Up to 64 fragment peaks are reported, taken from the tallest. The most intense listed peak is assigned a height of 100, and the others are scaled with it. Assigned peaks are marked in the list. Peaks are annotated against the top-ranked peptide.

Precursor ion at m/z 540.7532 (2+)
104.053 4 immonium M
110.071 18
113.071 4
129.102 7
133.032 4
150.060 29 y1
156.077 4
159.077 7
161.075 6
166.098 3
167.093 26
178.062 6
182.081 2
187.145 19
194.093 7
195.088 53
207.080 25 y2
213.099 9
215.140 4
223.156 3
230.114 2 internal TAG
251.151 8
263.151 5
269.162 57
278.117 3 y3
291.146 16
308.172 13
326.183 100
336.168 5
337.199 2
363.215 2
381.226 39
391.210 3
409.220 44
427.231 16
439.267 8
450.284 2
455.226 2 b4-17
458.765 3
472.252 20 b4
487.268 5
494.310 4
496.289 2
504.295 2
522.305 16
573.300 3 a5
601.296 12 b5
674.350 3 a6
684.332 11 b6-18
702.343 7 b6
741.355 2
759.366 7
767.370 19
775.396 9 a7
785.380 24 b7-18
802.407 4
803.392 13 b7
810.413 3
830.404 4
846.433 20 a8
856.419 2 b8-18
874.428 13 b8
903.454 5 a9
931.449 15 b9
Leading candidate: RSIDETTAGM, 0.99
PTMs: none | Precursor error: +0.1 ppm | Intensity explained: 28% | Bonds covered: 6 of 9 | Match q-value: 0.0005 | Source protein: Splicing factor U2AF 65 kDa subunit (uaf-1, P90978) | Location: 238-247 | Neutral mass: 1079.492 Da | Termini: one end was not made by the enzyme | Order taken from the database: R1-D4

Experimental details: The sample was taken from Caenorhabditis elegans. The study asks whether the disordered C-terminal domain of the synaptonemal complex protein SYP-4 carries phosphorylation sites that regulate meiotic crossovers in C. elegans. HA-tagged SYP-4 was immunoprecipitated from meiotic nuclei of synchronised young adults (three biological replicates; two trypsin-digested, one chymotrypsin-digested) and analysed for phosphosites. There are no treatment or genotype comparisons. Sample details: strain: syp-4::ha(ie29); gfp::cosa-1(meIs8); genotype: HA-tagged SYP-4, GFP-tagged COSA-1; material: meiotic nuclei from germline; time: young adult (48 hours after L1); medium: peptone-enriched nematode growth medium with E. coli OP50; treatment: bait: anti-HA antibody (SYP-4::HA); extract: anti-HA immunoprecipitation, in-gel digestion. For digestion, chymotrypsin was used.